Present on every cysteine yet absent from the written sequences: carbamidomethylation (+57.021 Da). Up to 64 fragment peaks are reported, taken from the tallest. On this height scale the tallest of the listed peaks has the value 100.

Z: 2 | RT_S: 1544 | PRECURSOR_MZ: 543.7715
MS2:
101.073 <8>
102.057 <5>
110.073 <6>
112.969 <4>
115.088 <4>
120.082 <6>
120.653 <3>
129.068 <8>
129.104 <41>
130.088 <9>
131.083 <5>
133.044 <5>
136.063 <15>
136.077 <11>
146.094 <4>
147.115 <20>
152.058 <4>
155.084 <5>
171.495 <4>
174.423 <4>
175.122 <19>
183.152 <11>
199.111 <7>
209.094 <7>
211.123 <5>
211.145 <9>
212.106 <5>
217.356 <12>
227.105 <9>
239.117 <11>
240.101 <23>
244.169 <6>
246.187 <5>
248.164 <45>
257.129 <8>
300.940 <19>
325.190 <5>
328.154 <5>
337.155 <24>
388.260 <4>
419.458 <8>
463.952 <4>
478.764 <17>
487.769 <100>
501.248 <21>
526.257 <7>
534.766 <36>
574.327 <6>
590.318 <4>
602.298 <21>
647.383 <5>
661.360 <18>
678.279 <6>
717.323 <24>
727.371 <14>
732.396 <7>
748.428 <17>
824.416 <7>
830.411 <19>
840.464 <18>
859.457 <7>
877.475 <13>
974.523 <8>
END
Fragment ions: {"101.073": "a1+", "175.122": "y1+", "239.117": "b2-H2O+", "240.101": "b2-NH3+", "257.129": "b2+", "501.248": "y4+", "534.766": "p-H2O++", "602.298": "y5+", "717.323": "y6+", "830.411": "y7+"}
Possible peptides:
1. QQIDTPNDR | 0.99
Molecular formula: C43H71N15O18 | Theoretical neutral mass: 1085.5102 Da | Precursor mass error: +16.8 ppm | Bond coverage: 5 of 8 | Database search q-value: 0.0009 | Protein: ABC transporter ATP-binding protein (CNY62_02695, A0A1D2L7Y9) | Observed mass: 1085.528 Da | Order taken from the database: P6-D8
Probable co-eluting peptide: LPETGKVDTK [z=2] - y1+ 147.115, b2+ 211.145, y2+ 248.164, y6+ 647.383, y7+ 748.428, y8+ 877.475, y9+ 974.523

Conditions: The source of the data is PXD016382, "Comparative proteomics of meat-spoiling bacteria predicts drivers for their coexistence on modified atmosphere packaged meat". The sample: material: bacterial cells; medium: meat simulation medium; time: exponential growth phase. Cleaved with trypsin. Instrument and fragmentation method: Q Exactive HF-X, HCD.